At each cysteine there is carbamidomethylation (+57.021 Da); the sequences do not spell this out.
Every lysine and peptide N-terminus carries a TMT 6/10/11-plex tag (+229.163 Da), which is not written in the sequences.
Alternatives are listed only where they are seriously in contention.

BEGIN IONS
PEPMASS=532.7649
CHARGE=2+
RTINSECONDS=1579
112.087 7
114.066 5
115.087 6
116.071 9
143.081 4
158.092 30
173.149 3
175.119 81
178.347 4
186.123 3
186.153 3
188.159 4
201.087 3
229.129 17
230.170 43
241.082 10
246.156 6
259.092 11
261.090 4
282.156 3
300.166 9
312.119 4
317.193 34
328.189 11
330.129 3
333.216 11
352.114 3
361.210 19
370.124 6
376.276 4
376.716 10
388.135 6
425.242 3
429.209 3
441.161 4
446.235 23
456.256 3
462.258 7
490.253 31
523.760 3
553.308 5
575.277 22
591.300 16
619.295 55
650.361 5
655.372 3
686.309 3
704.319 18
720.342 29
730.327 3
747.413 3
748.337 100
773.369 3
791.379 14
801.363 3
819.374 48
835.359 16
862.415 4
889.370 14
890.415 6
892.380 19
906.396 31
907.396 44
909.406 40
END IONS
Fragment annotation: 175.119 y1 +R, 246.156 y2 +A, 317.193 y3 +A, 446.235 y4 +E, 575.277 y5 +E, 704.319 y6 +E, 361.210 b1 +M, 490.253 b2 +E, 619.295 b3 +E, 748.337 b4 +E, 819.374 b5 +A, 890.415 b6 +A, 158.092 y1-NH3, 229.129 y2-NH3, 300.166 y3-NH3, 429.209 y4-NH3, 686.309 y6-H2O, 730.327 b4-H2O, 801.363 b5-H2O, 333.216 a1, 462.258 a2, 591.300 a3, 720.342 a4, 791.379 a5, 862.415 a6, 523.760 p-H2O++, 115.087 int(AA-CO), 143.081 int(AA), 201.087 int(EA), 241.082 int(EE-H2O), 259.092 int(EE), 312.119 int(EEA-H2O), 330.129 int(EEA), 370.124 int(EEE-H2O), 388.135 int(EEE), 112.087 imm R-NH3, 230.170 whole tag
Potential peptides:
- MEEEAAR [confident]
Modified residues: only the fixed ones | Molecular formula: C40[13C]4H74N11[15N]O16S | Calculated mass: 1063.5171 Da | Matched intensity: 73% | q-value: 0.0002 | Precursor neutral mass: 1063.515 Da | Order not fixed by the main ion series: none

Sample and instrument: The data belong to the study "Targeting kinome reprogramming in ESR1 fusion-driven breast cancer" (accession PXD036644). Species in the dataset: Homo sapiens and Mus musculus. Sample conditions: material: patient-derived xenograft tumor; clinical group: ER-positive breast cancer; fraction: 04. The peptides result from digestion with trypsin. Measured on LTQ Orbitrap (HCD).